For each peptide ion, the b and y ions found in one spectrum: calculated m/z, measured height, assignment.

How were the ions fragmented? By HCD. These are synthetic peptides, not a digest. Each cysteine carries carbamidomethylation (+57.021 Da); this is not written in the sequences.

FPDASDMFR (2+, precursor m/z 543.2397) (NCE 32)
175.119	6	y1
245.128	9	b2
322.187	2	y2
360.155	6	b3
431.193	1	b4
453.228	13	y3
469.705	100	y8++
568.255	8	y4
655.287	20	y5
726.324	33	y6
841.351	60	y7
938.404	18	y8

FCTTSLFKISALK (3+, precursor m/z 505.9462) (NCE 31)
147.113	35	y1
260.197	10	y2
308.106	24	b2
330.226	4	y6++
331.234	5	y3
403.760	5	y7++
409.154	2	b3
418.266	18	y4
460.302	5	y8++
503.818	23	y9++
531.350	22	y5
554.342	26	y10++
604.866	100	y11++
659.445	21	y6
684.881	75	y12++
806.513	30	y7
919.598	7	y8
1006.630	22	y9
1107.677	9	y10

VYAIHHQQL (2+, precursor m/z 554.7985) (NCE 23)
260.160	13	y2
263.139	67	b2
334.176	46	b3
388.219	18	y3
423.733	47	y7++
489.251	95	b8++
505.264	55	y8++
525.278	21	y4
584.319	15	b5
662.337	47	y5
721.378	12	b6
775.421	31	y6
846.458	100	y7
849.437	36	b7
1009.521	14	y8

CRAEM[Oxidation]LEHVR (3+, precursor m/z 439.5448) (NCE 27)
175.119	18	y1
206.127	25	y3++
259.113	14	b4++
270.648	7	y4++
274.187	23	y2
317.139	4	b2
327.190	10	y5++
332.631	60	b5++
388.176	4	b3
389.173	4	b6++
400.708	9	y6++
411.246	100	y3
453.694	3	b7++
500.748	4	y8++
517.219	49	b4
522.224	6	b8++
540.289	70	y4
571.758	2	b9++
653.373	32	y5
664.254	40	b5
777.338	15	b6
800.408	1	y6
906.381	8	b7

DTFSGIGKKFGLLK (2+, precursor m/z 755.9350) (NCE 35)
147.113	85	y1
217.082	73	b2
260.197	69	y2
364.150	20	b3
373.281	8	y3
417.284	2	y7++
430.302	35	y4
445.795	10	y8++
451.182	13	b4
502.337	9	y9++
508.204	22	b5
530.847	30	y10++
574.364	67	y11++
577.371	53	y5
621.288	5	b6
626.340	2	b12++
647.898	53	y12++
682.882	7	b13++
698.422	26	y13++
705.466	48	y6
833.561	18	y7
890.582	100	y8
934.499	7	b9
1003.666	19	y9
1060.688	45	y10
1081.568	5	b10
1138.589	3	b11
1147.720	46	y11
1251.673	9	b12
1294.788	10	y12

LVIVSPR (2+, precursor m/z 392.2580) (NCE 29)
175.119	6	y1
213.160	28	b2
272.172	4	y2
286.182	1	y5++
326.244	2	b3
359.204	22	y3
458.272	41	y4
571.356	100	y5
670.425	9	y6

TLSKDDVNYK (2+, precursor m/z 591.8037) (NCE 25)
147.113	13	y1
215.139	38	b2
302.171	8	b3
310.176	10	y2
424.219	6	y3
430.266	2	b4
437.219	2	b8++
441.222	5	y7++
484.738	100	y8++
523.287	16	y4
541.280	17	y9++
545.293	5	b5
638.314	8	y5
660.320	14	b6
753.341	26	y6
759.388	4	b7
873.431	10	b8
881.436	13	y7
968.468	75	y8
1036.495	8	b9

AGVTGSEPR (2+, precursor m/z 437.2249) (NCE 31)
129.066	5	b2
175.119	8	y1
228.134	12	b3
272.172	17	y2
323.661	6	y6++
329.182	7	b4
401.214	2	y3
488.246	13	y4
545.268	60	y5
602.278	2	b7
646.315	100	y6
802.405	6	y8

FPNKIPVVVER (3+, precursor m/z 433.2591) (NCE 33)
175.119	31	y1
202.119	1	y3++
245.128	6	b2
251.653	2	y4++
300.679	1	b5++
304.162	15	y2
349.205	11	b6++
349.713	15	y6++
359.171	3	b3
398.739	3	b7++
403.230	53	y3
487.266	12	b4
502.298	100	y4
527.324	1	y9++
575.851	2	y10++
600.350	14	b5
601.367	28	y5
697.403	2	b6
698.420	94	y6
796.472	5	b7
811.504	9	y7
939.599	4	y8
1053.641	1	y9

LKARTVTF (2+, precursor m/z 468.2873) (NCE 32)
166.086	71	y1
242.186	5	b2
267.134	20	y2
312.179	6	y5++
335.224	4	b6++
347.698	2	y6++
385.748	6	b7++
411.745	25	y7++
469.325	3	b4
570.372	6	b5
623.351	7	y5
669.441	14	b6
694.388	100	y6
770.488	8	b7
822.483	29	y7